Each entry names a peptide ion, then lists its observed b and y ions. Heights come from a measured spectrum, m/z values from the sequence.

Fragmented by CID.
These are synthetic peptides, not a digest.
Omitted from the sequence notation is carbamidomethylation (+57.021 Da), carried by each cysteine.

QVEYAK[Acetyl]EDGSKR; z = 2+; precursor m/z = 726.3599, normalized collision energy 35
228.134 4 b2
303.214 9 y2
346.172 2 y6++
357.177 16 b3
381.195 3 b6++
390.246 6 y3
431.225 4 y7++
447.267 100 y4
466.743 14 y8++
503.230 27 b8++
520.240 9 b4
531.741 1 b9++
548.275 40 y9++
562.294 42 y5
575.257 5 b10++
591.277 13 b5
612.796 65 y10++
639.304 1 b11++
662.331 27 y11++
691.337 73 y6
761.383 13 b6
861.442 74 y7
890.425 13 b7
932.480 68 y8
1005.452 28 b8
1062.474 2 b9
1095.543 67 y9
1149.506 4 b10
1224.585 70 y10
1277.601 9 b11
1323.654 1 y11

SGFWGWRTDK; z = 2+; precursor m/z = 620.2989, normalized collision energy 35
262.140 4 y2
292.129 11 b3
363.187 6 y3
474.738 66 y7++
478.208 16 b4
489.733 3 b8++
519.289 23 y4
535.230 14 b5
547.246 4 b9++
548.272 35 y8++
576.783 16 y9++
705.368 25 y5
721.309 5 b6
762.389 100 y6
877.410 11 b7
948.469 38 y7
978.458 6 b8
1093.485 33 b9
1095.537 2 y8

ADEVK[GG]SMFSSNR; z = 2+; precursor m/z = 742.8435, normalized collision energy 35
289.162 3 y2
316.114 10 b3
376.194 11 y3
414.687 1 y7++
415.182 11 b4
463.226 50 y4
535.756 15 y8++
585.290 26 y9++
610.294 39 y5
649.812 19 y10++
657.320 36 b5
707.325 7 y11++
828.367 100 y7
875.393 15 b7
1022.461 22 b8
1070.505 41 y8
1109.493 9 b9
1169.573 3 y9
1196.525 4 b10
1310.568 3 b11

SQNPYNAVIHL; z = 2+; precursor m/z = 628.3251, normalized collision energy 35
216.098 39 b2
269.161 11 y2
276.679 1 y5++
330.141 16 b3
382.245 8 y3
415.232 1 y7++
463.758 5 y8++
481.313 20 y4
520.780 48 y9++
552.350 13 y5
562.778 27 b10++
584.809 4 y10++
590.257 7 b5
666.393 8 y6
704.300 5 b6
775.337 8 b7
829.457 6 y7
874.405 4 b8
926.509 100 y8
987.489 5 b9
1040.552 67 y9

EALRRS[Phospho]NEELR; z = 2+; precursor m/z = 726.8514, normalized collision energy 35
288.203 77 y2
330.669 3 y5++
414.168 2 y6++
417.246 33 y3
454.211 1 b7++
470.272 14 b4
492.219 3 y7++
518.732 2 b8++
546.288 10 y4
570.269 10 y8++
583.253 51 b9++
626.373 61 b5
639.796 15 b10++
660.331 100 y5
662.330 59 y10++
827.329 17 y6
907.415 6 b7
983.431 3 y7
1036.457 17 b8
1139.532 1 y8
1165.500 38 b9
1278.584 11 b10

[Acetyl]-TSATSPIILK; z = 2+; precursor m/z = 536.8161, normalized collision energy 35
231.098 3 b2
260.197 20 y2
292.213 5 y5++
302.135 29 b3
335.729 1 y6++
373.281 11 y3
386.252 11 y7++
403.182 47 b4
465.287 77 y9++
486.365 13 y4
490.214 18 b5
583.418 49 y5
587.267 30 b6
670.450 96 y6
700.351 14 b7
771.497 100 y7
813.435 28 b8
842.535 10 y8
926.519 30 b9
929.567 5 y9

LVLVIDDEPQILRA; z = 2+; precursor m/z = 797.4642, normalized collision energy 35
246.156 11 y2
326.244 22 b3
359.240 23 y3
425.312 26 b4
472.324 13 y4
538.396 20 b5
585.312 8 y10++
600.383 4 y5
634.846 4 y11++
653.423 12 b6
691.388 21 y12++
697.436 100 y6
740.922 6 y13++
752.940 25 b13++
768.450 13 b7
826.478 20 y7
897.493 40 b8
941.505 29 y8
994.546 2 b9
1056.532 83 y9
1122.604 8 b10
1169.616 81 y10
1235.688 32 b11
1268.684 20 y11
1348.772 30 b12
1381.769 7 y12

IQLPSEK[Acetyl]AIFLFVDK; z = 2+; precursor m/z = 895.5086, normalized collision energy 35
262.140 2 y2
355.234 18 b3
361.208 4 y3
508.277 13 y4
621.361 8 y5
668.361 4 b6
669.869 2 y11++
718.395 27 y12++
768.429 19 y6
774.937 100 y13++
822.456 1 b14++
838.467 6 b7
881.513 7 y7
909.504 3 b8
952.550 9 y8
1022.588 9 b9
1122.656 8 y9
1169.656 6 b10
1251.698 3 y10
1282.741 14 b11
1338.730 3 y11
1429.809 4 b12
1435.783 79 y12
1528.877 2 b13
1548.867 19 y13
1643.904 1 b14

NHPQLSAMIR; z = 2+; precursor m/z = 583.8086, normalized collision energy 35
252.109 28 b2
458.258 17 y8++
477.220 1 b4
490.281 2 y4
526.787 6 y9++
577.313 5 y5
690.397 4 y6
818.455 3 y7
915.508 100 y8
992.498 2 b9

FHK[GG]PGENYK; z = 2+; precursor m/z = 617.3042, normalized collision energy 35
285.135 37 b2
310.176 2 y2
424.219 4 y3
475.241 3 y7++
527.273 84 b3
544.251 23 b8++
553.262 2 y4
610.283 4 y5
707.336 100 y6
810.389 4 b6
924.432 2 b7
949.474 51 y7
1087.496 5 b8

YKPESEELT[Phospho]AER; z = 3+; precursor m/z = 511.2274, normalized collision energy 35
146.586 2 b2++
175.119 10 y1
195.113 1 b3++
259.634 2 b4++
278.610 4 y4++
292.166 54 b2
303.150 4 b5++
304.162 30 y2
335.152 26 y5++
367.671 10 b6++
375.199 25 y3
389.218 14 b3
399.673 8 y6++
432.193 26 b7++
464.195 8 y7++
488.735 55 b8++
518.261 5 b4
556.213 35 y4
572.232 49 y9++
579.242 11 b9++
605.293 6 b5
614.760 6 b10++
620.758 100 y10++
669.297 18 y5
679.282 7 b11++
684.806 1 y11++
734.336 10 b6
798.339 7 y6
863.378 17 b7
976.462 3 b8

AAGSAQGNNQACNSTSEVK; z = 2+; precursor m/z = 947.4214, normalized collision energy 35
358.172 5 b5
375.224 7 y3
462.256 29 y4
486.231 13 b6
498.227 2 y9++
543.252 4 b7
563.304 26 y5
650.336 31 y6
657.295 10 b8
676.299 2 y12++
704.810 6 y13++
764.378 44 y7
768.839 41 y14++
771.338 12 b9
804.358 29 y15++
847.874 19 y16++
876.384 56 y17++
899.397 40 b10
911.903 3 y18++
924.409 100 y8
970.434 23 b11
995.446 81 y9
1123.505 38 y10
1130.464 11 b12
1237.548 47 y11
1244.507 14 b13
1331.539 10 b14
1351.591 24 y12
1408.612 96 y13
1432.587 11 b15
1519.619 15 b16
1536.671 15 y14
1607.708 3 y15
1648.662 12 b17
1747.730 11 b18

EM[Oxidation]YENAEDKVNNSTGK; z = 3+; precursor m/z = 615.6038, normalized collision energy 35
305.182 1 y3
310.654 2 y6++
392.214 3 y4
424.235 4 y8++
481.749 11 y9++
506.257 5 y5
546.270 21 y10++
581.789 22 y11++
620.300 8 y6
638.810 67 y12++
703.331 44 y13++
719.368 4 y7
784.863 100 y14++

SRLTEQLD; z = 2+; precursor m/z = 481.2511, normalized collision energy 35
244.140 2 b2
247.129 11 y2
357.224 3 b3
358.190 8 b6++
375.187 4 y3
414.732 100 b7++
458.272 5 b4
504.230 2 y4
587.315 8 b5
715.373 29 b6
718.362 3 y6
828.457 11 b7